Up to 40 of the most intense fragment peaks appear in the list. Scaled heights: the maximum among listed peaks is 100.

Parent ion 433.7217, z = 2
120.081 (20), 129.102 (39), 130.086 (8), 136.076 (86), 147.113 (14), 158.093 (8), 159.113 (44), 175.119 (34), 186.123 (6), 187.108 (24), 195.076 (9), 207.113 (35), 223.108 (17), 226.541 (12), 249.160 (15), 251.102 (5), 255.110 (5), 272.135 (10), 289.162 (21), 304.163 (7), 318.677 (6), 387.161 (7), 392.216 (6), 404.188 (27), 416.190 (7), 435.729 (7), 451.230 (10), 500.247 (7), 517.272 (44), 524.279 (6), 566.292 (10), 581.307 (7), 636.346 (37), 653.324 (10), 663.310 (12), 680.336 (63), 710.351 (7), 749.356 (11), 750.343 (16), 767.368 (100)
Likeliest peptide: VGEGTTFR
Match confidence: 0.99
Elemental formula: C37H59N11O13 | Precursor neutral mass: 865.429 Da | Residues the ladder does not order: T5-F7
Fragment matches: 175.119 -> y1, 524.279 -> y4, 581.307 -> y5, 710.351 -> y6, 767.368 -> y7, 158.093 -> y1-NH3, 749.356 -> y7-H2O, 750.343 -> y7-NH3, 129.102 -> a2, 120.081 -> imm. F

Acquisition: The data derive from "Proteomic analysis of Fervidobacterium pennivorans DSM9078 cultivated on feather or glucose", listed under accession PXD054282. Species: Fervidobacterium pennivorans DSM 9078. Sample conditions: strain: DSM 9078; genome: CP003260. Proteolysis was carried out with trypsin. Instrument: Orbitrap Exploris 480.